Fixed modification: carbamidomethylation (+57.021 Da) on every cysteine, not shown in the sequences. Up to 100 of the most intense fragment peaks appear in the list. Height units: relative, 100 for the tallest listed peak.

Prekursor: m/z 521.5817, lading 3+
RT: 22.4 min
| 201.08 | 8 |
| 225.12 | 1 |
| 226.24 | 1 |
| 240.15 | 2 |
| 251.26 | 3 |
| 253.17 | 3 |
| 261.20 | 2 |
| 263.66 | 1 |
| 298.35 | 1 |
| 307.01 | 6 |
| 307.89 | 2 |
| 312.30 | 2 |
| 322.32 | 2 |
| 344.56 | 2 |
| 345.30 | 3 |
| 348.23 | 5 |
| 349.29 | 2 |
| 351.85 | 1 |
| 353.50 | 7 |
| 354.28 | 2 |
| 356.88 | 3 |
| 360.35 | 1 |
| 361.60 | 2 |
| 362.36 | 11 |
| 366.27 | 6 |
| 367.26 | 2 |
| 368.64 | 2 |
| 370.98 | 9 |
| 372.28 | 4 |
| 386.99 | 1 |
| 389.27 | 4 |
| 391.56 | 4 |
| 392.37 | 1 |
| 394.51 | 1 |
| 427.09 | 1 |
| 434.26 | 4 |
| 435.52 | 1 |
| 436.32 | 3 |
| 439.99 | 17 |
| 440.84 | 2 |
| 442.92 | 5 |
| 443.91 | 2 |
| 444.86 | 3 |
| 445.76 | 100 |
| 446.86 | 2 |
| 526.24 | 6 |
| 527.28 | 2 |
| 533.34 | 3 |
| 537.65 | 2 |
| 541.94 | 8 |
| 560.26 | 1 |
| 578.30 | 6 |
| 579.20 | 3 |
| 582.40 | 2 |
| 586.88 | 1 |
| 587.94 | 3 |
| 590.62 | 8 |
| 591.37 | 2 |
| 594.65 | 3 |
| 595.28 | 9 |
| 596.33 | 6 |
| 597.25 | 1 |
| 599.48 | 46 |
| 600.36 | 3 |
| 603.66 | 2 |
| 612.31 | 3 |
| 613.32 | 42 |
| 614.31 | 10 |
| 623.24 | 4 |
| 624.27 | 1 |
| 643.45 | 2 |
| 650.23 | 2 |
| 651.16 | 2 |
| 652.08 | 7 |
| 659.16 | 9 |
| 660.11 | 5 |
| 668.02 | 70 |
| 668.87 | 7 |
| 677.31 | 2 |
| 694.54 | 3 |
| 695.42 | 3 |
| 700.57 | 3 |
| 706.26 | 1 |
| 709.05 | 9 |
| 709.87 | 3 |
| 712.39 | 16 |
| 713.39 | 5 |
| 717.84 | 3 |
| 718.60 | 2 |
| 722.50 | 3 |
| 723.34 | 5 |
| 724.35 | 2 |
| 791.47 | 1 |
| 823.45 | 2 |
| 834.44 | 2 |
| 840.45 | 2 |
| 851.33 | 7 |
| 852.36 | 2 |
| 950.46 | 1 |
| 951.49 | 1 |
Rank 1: DIHDNQQVSHQNK
Match probability: 99%
Mods: none
Formula: C63H99N23O24
Error: -0.0 ppm
Matched intensity: 62%
Backbone bonds with an ion: 11 of 12
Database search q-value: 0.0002
Neutral mass: 1561.723 Da
Labelled peaks: y2 (261.20); y3 (389.27); y4 (526.24); y5 (613.32); y6 (712.39); y7 (840.45); y9++ (541.94); y10++ (599.48); y11++ (668.02); y11+++ (445.76); b3 (366.27); b5 (595.28); b6 (723.34); b6++ (362.36); b7 (851.33); b12++ (709.05); y10-H2O++ or y10-NH3++ (590.62); y11-H2O++ or y11-NH3++ (659.16); b3 M+1 (367.26); y4 M+1 (527.28); y5 M+1 (614.31); y6 M+1 (713.39); b7 M+1 (852.36)

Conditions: Experimental condition: organism: Bdellovibrio bacteriovorus; material: cells; extract: sucrose gradient top fraction (soluble cytosolic proteins); method: LTQ Orbitrap Velos, CID, 120 min stepped gradient. For digestion, trypsin was used. The peptide ions were fragmented by CID. The fragment scans are low resolution (about ±0.5 m/z).